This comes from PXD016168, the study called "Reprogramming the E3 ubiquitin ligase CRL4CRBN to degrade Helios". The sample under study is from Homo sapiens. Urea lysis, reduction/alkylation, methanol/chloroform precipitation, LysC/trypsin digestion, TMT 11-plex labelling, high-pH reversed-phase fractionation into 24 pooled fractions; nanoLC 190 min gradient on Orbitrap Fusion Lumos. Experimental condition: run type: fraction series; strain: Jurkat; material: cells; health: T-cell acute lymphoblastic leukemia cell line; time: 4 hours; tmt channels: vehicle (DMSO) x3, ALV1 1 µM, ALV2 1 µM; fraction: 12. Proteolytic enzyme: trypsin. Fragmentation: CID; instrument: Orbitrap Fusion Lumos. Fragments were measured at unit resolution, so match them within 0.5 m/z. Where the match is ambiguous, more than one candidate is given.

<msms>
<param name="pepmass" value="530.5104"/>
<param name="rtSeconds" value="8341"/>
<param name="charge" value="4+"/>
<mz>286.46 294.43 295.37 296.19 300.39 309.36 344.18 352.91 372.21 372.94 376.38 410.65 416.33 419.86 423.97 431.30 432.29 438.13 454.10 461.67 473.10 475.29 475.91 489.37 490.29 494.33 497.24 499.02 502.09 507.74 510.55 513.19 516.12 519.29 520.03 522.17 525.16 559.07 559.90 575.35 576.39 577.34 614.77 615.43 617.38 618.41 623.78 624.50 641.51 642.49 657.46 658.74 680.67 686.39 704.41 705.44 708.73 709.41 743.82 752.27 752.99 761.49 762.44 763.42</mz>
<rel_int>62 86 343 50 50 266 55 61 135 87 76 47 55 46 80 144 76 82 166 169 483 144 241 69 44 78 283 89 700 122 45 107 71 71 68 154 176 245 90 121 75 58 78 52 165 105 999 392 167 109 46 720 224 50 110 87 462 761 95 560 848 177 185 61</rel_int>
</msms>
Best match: (+229.16)-NSWSGIEDYFHHLER
Confidence: 0.95
Lower-ranked matches: none
Modified residues: a TMT 6/10/11-plex tag on the N-terminus | Elemental formula: C93[13C]4H136N25[15N]O28 | Bonds covered: 8 of 14 | Organism: Homo sapiens | Order not fixed by the main ion series: D8-Y9, F10-R15
Peak assignments:
623.78,y9++
752.27,y12++
708.73,y11++
559.07,y8++
761.49,b5+
641.51,b9++
617.38,b3+
431.30,b2+
704.41,b4+
344.18,b1+
686.39,b4-H2O+